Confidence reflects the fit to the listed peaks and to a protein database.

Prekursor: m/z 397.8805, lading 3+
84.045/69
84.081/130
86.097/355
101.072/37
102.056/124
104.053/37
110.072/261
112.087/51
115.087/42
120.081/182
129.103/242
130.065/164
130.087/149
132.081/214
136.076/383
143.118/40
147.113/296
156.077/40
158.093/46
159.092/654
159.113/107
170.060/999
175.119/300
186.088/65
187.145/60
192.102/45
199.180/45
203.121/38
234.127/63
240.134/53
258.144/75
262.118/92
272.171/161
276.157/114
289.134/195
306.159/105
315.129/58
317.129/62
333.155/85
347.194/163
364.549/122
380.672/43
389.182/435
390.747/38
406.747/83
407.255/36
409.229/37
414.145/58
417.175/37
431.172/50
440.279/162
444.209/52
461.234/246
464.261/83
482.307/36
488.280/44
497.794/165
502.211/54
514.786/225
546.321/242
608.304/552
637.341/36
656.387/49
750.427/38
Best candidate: YTDRPVWVR, confident, 99%
Molecular formula: C55H82N16O14; Monoisotopic mass: 1190.6196 Da; Precursor error: +0.0 ppm; Measured neutral mass: 1190.620 Da; Residues the ladder does not order: P5-V8
Identified fragments: [(175.119, "y1"), (656.387, "y5"), (406.747, "y6^2"), (464.261, "y7^2"), (514.786, "y8^2"), (158.093, "y1-NH3"), (112.087, "imm R-NH3"), (136.076, "imm Y"), (159.092, "imm W")]

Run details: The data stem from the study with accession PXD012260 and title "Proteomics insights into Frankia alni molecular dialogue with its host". Sample source (organism): Frankia alni ACN14a. The sample: strain: ACN14a. Digested with trypsin. Source instrument: Q Exactive.